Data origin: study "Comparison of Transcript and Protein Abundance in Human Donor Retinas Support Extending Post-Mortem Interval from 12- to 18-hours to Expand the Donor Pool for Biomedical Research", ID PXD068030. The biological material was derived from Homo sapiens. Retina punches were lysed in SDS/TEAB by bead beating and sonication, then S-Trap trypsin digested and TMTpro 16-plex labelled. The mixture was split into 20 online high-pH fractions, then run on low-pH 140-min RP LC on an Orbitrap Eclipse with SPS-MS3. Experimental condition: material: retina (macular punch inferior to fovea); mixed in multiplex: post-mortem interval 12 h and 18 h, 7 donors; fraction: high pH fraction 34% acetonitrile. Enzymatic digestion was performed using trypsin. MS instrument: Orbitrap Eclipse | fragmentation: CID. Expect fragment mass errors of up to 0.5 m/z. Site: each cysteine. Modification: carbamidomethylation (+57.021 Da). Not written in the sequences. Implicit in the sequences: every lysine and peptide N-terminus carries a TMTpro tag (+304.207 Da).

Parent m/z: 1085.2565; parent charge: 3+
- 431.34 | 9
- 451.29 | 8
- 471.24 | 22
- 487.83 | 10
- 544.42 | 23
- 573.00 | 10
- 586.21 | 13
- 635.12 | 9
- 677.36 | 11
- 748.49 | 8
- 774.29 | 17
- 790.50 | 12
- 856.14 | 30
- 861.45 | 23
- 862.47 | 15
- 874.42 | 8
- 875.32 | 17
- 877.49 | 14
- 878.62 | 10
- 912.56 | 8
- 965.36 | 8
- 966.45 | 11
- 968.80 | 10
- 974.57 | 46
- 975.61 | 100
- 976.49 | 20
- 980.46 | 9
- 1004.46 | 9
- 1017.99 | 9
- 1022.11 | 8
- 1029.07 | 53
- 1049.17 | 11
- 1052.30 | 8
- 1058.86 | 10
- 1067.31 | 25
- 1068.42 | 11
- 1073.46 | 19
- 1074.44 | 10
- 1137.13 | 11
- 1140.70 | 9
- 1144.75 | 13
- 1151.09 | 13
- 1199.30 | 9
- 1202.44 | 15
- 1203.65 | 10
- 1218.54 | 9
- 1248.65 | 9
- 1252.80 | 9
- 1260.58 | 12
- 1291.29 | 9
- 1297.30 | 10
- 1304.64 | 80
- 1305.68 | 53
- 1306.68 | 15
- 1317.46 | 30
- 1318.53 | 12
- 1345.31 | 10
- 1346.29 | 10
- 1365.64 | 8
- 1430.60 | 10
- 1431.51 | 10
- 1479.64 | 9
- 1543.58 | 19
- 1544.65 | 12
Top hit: LSTAIALIGCPPLVLLDEPTTGMDPQAR
Reliability: almost certain
Modified residues: only the fixed ones; Chemical formula: C137[13C]7H242N34[15N]2O44S2; Monoisotopic mass: 3252.7423 Da; Bonds covered: 15 of 27; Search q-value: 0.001; Species: Homo sapiens; Order not fixed by the main ion series: L1-A4, I8-G9, P11-V14, P19-T20, G22-M23, P25-R28
Fragment ions: 471.24 [y4] | 586.21 [y5] | 774.29 [y7] | 875.32 [y8] | 1073.46 [y10] | 1202.44 [y11] | 1317.46 [y12] | 1430.60 [y13] | 1543.58 [y14] | 975.61 [y18++] | 1140.70 [y21++] | 677.36 [b4] | 790.50 [b5] | 861.45 [b6] | 974.57 [b7] | 1144.75 [b9] | 1304.64 [b10] | 856.14 [b14++] | 912.56 [b15++] | 862.47 [b6 13C] | 1074.44 [y10 13C] | 1305.68 [b10 13C] | 1318.53 [y12 13C] | 1544.65 [y14 13C]